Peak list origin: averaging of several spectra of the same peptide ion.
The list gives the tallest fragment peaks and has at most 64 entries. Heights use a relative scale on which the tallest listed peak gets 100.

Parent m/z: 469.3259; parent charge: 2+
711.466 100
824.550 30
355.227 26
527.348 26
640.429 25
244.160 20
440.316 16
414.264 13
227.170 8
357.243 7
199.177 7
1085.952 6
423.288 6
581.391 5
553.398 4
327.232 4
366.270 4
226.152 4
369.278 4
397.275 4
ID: LLALLGLPK (very strong, 99%)
Elemental formula: C46H84N10O10
Identified fragments:
711.466 100 y7+
824.550 30 y8+
355.227 26 int. ALLG
527.348 26 y5+
640.429 25 y6+
244.160 20 y2+
440.316 16 n/a
414.264 13 y4+
227.170 8 b2+
357.243 7 y3+
199.177 7 a2+
1085.952 6 n/a
423.288 6 n/a
581.391 5 b6+
553.398 4 a6+
327.232 4 n/a
366.270 4 n/a
226.152 4 y2-H2O+
369.278 4 n/a
397.275 4 int. LLGL

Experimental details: The analysed material came from Zea mays. The data were collected using CID fragmentation.